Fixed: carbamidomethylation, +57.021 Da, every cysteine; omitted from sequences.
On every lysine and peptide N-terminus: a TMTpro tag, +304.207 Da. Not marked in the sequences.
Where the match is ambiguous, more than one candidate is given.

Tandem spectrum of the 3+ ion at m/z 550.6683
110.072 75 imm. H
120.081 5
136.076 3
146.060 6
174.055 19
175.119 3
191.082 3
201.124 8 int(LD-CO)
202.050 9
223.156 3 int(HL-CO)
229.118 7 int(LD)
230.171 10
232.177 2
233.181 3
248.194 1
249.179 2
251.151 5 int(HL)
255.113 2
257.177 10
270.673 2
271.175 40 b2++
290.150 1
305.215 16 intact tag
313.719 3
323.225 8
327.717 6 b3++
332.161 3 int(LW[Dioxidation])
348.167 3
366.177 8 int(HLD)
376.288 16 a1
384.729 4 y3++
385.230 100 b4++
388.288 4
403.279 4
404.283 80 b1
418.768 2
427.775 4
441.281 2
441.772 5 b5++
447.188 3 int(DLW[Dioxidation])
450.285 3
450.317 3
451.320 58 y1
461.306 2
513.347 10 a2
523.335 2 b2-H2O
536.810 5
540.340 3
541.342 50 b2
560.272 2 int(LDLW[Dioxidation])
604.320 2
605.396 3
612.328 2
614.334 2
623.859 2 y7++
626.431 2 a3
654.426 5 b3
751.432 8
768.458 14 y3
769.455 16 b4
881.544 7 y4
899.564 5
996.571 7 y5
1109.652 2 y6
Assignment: VHLDLW[Dioxidation]VK
Certainty: 0.90
Modified residues: dioxidation on W6
Chemical formula: C65[13C]14H126N14[15N]4O19
Calculated mass: 1648.9798 Da
Error: +2.0 ppm
From protein: Nucleolar transcription factor 1 (UBTF, P17480)
Observed mass: 1648.983 Da
Residues the ladder does not order: W6-V7

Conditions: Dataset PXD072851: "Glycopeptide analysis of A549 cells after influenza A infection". Digest: trypsin. The spectra were recorded with HCD fragmentation.